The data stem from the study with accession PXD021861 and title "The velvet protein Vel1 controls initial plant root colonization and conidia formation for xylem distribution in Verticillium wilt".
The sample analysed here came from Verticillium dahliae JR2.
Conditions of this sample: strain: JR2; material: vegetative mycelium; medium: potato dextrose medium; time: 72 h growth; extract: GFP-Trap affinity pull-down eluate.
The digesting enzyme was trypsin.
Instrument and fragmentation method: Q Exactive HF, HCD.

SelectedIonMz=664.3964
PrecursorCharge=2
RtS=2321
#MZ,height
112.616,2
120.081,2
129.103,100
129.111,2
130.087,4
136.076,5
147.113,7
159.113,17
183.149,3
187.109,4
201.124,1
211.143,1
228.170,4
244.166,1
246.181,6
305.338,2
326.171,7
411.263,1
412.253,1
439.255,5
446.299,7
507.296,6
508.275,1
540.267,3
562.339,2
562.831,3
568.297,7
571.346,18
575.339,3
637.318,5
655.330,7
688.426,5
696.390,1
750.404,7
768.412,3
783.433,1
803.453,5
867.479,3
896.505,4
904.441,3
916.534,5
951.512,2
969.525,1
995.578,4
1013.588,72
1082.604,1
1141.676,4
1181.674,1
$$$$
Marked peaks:
y1+: 147.113
y2+: 246.181
y4+: 446.299
y5+: 575.339
y6+: 688.426
y7+: 803.453
y8+: 916.534
y9+: 1013.588
y9++: 507.296
y10+: 1141.676
y10++: 571.346
b2+: 187.109
b4+: 412.253
b9+: 969.525
b10+: 1082.604
b11+: 1181.674
y1-H2O+: 129.103
y1-NH3+: 130.087
y2-H2O+: 228.170
y9-H2O+: 995.578
y10-H2O++: 562.339
y10-NH3++: 562.831
b9-H2O+: 951.512
a2+: 159.113
PL-CO internal: 183.149
SI internal: 201.124
PL internal: 211.143
PLD internal: 326.171
PLDI internal: 439.255
PLDIE internal: 568.297
PLDIES internal: 655.330
Potential peptides: {"SVKPLDIESIVK": "99%"}
Formula: C60H106N14O19 | Precursor error: +1.8 ppm | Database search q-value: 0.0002 | Protein: Pyruvate dehydrogenase E1 component subunit beta (BJF96_g3642, A0A2J8DTF1) | Protein positions: 290-301 | Species: Verticillium dahliae | Neutral mass: 1326.778 Da | Stretches of unproven order: S1-V2